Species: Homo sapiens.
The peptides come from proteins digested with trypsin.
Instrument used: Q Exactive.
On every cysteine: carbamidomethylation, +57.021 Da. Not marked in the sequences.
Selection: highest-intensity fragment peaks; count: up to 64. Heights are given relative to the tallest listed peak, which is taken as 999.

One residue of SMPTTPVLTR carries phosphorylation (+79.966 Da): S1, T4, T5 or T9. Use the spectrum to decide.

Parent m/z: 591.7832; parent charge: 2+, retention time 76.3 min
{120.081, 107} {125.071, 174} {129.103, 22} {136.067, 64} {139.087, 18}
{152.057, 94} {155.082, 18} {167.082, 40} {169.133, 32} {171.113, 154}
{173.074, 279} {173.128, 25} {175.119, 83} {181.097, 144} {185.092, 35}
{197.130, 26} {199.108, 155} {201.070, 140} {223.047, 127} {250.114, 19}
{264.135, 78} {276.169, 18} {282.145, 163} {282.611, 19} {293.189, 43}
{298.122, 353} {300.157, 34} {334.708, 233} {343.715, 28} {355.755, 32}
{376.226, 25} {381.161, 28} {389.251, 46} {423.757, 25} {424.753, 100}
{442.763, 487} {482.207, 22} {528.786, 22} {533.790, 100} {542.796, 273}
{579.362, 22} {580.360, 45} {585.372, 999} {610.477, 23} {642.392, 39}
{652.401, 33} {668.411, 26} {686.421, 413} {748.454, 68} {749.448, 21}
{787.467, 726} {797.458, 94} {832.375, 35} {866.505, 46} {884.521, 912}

Placement on S1 fits y8^2+ at 442.763, y7 at 787.467 and y8 at 884.521; placement on T4 does not. The fragment evidence, y8^2+ at 442.763, y7 at 787.467 and y8 at 884.521, agrees with S1 but not with T5. Looking at y5 at 585.372, y7 at 787.467 and y8 at 884.521, the match is with S1, not with T9. It sits on S1: S(+79.97)MPTTPVLTR.

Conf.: 99%
Peak labels:
- 175.119: y1
- 276.169: y2
- 389.251: y3
- 585.372: y5
- 293.189: y5^2+
- 686.421: y6
- 343.715: y6^2+
- 787.467: y7
- 884.521: y8
- 442.763: y8^2+
- 668.411: y6-H2O
- 334.708: y6-H2O^2+
- 866.505: y8-H2O
- 201.070: b2-H3PO4
- 298.122: b3-H3PO4
- 542.796: prec-H3PO4^2+
- 169.133: internal PV-CO
- 171.113: internal PT-CO
- 181.097: internal PT-H2O
- 197.130: internal PV
- 199.108: internal PT
- 282.145: internal PTT-H2O
- 300.157: internal PTT